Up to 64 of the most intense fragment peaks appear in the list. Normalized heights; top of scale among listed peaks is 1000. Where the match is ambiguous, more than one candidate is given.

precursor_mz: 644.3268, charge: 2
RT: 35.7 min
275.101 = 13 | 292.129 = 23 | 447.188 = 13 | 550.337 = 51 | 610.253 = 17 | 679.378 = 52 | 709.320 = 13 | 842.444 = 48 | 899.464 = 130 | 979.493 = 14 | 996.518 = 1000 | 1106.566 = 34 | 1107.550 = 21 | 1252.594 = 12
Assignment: YQPGYEYVLR (99%)
Mods: none
Chemical formula: C61H86N14O17
Calculated monoisotopic mass: 1286.6295 Da
Precursor error: +7.4 ppm
Intensity explained: 99%
Backbone bonds with an ion: 5 of 9
Precursor neutral mass: 1286.639 Da
Termini: one end was not made by the enzyme
Residues whose order the peaks leave open: Y1-Q2, Y7-R10
Assigned peaks: {"y(4)": 550.337, "y(5)": 679.378, "y(6)": 842.444, "y(7)": 899.464, "y(8)": 996.518, "b(2)": 292.129, "y(8)-NH3": 979.493, "y(9)-H2O": 1106.566, "y(9)-NH3": 1107.550, "b(2)-NH3": 275.101, "int. PGYE": 447.188, "int. PGYEY": 610.253, "int. PGYEYV": 709.320}

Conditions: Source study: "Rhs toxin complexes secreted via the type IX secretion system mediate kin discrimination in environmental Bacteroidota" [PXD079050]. The origin of the sample is Chryseobacterium nematophagum. Sample conditions: material: culture supernatant (secreted proteins); genotype: wild type; time: overnight culture; extract: TCA precipitation. The proteins had been digested by trypsin. The instrument was timsTOF HT.